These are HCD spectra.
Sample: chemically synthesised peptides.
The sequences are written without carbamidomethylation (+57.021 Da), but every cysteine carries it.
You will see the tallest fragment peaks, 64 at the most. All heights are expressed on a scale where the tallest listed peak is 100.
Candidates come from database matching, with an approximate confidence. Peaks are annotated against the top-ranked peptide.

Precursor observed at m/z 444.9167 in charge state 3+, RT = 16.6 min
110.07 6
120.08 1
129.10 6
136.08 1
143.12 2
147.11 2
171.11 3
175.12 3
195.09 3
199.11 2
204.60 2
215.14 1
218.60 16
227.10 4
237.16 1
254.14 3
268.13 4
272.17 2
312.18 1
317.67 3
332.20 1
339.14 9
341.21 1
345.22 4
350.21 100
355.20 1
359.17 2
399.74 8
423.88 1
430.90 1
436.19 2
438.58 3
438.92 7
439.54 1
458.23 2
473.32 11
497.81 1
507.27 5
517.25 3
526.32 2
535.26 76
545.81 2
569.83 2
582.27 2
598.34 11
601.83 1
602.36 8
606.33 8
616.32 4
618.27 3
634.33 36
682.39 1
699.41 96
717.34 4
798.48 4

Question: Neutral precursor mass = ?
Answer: A neutral mass of 1331.728 Da follows from (m/z − 1.00728) × 3.

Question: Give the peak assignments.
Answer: [(175.12, "y1 +R"), (345.22, "y3 +AV"), (473.32, "y4 +K"), (237.16, "y4²⁺"), (602.36, "y5 +E"), (699.41, "y6 +P"), (350.21, "y6²⁺"), (798.48, "y7 +V"), (399.74, "y7²⁺"), (497.81, "y9²⁺ +PV"), (526.32, "y10²⁺ +G"), (569.83, "y11²⁺ +S"), (598.34, "y12²⁺ +G"), (195.09, "b2 +HG"), (339.14, "b4 +SG"), (436.19, "b5 +P"), (218.60, "b5²⁺"), (535.26, "b6 +V"), (268.13, "b6²⁺"), (634.33, "b7 +V"), (317.67, "b7²⁺"), (682.39, "y6-NH3"), (341.21, "y6-H2O²⁺"), (517.25, "b6-H2O"), (616.32, "b7-H2O"), (507.27, "a6"), (606.33, "a7"), (438.92, "parent-H2O³⁺"), (143.12, "int AV-CO"), (171.11, "int AV"), (199.11, "int PE-CO"), (227.10, "int PE"), (355.20, "int PEK"), (110.07, "imm. H")]

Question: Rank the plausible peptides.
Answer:
1. HGSGPVVPEKAVR (99%)

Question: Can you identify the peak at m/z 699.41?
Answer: That peak, m/z 699.41, is y6: the last 6 residues (PEKAVR), charge 1+.

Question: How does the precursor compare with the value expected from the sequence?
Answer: Calculation gives m/z 444.9176, hence an error of -2.0 ppm.